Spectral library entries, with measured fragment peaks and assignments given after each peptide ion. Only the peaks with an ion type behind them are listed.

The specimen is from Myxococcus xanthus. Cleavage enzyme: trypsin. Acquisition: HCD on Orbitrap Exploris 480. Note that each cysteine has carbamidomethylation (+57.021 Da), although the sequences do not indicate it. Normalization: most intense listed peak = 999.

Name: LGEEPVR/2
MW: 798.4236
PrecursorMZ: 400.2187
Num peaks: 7
334.669 239 y6-H2O^2
343.674 286 y6^2
371.241 274 y3
500.283 208 y4
629.325 258 y5
668.334 60 y6-H2O
686.346 999 y6
Est. probability: 95%